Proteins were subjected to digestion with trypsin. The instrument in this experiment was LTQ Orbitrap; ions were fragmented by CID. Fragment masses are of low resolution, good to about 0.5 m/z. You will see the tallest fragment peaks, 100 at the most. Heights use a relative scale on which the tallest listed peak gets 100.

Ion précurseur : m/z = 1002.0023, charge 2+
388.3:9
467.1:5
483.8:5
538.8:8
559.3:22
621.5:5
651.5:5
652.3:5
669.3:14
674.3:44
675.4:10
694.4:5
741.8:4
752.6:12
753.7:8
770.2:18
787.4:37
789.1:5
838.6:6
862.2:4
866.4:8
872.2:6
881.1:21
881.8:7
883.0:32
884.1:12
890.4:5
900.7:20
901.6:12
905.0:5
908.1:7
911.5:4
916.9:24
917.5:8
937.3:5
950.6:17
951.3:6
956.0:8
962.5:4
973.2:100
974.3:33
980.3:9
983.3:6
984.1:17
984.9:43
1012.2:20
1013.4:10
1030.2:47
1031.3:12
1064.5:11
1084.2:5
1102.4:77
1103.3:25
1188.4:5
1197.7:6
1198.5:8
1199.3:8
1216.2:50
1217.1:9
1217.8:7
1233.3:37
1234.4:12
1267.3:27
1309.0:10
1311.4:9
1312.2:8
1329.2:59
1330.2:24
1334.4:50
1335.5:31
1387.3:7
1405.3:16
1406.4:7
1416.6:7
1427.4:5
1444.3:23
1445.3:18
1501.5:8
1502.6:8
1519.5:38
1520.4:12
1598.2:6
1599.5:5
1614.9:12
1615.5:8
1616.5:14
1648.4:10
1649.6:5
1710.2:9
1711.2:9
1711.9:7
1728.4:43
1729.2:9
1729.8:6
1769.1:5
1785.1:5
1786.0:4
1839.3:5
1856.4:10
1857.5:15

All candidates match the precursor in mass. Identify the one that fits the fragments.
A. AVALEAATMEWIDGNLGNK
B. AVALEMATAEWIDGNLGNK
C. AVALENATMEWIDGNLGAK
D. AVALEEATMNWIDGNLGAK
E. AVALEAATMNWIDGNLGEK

C fits best. Totals of matched b and y ions: 6 for A, 9 for B, 26 for C, 19 for D and 7 for E.

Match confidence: very strong
Fragment ions:
559.3	y6
674.3	y7 +D
787.4	y8 +I
973.2	y9 +W
1102.4	y10 +E
1233.3	y11 +M
1334.4	y12 +T
1405.3	y13 +A
1519.5	y14 +N
1648.4	y15 +E
881.1	y16^2 +L
916.9	y17^2 +A
669.3	b7
770.2	b8 +T
1030.2	b10 +ME
1216.2	b11 +W
1329.2	b12 +I
1444.3	b13 +D
1501.5	b14 +G
1615.5	b15 +N
1728.4	b16 +L
1856.4	b18 +GA
1084.2	y10-H2O
1387.3	y13-H2O
1012.2	b10-H2O
1198.5	b11-H2O
1311.4	b12-H2O
1427.4	b13-NH3
1188.4	a11
675.4	y7 iso1
974.3	y9 iso1
1013.4	b10-H2O iso1
1031.3	b10 iso1
1103.3	y10 iso1
1217.1	b11 iso1
1234.4	y11 iso1
1330.2	b12 iso1
1335.5	y12 iso1
1406.4	y13 iso1
1445.3	b13 iso1
1520.4	y14 iso1
1649.6	y15 iso1
1729.2	b16 iso1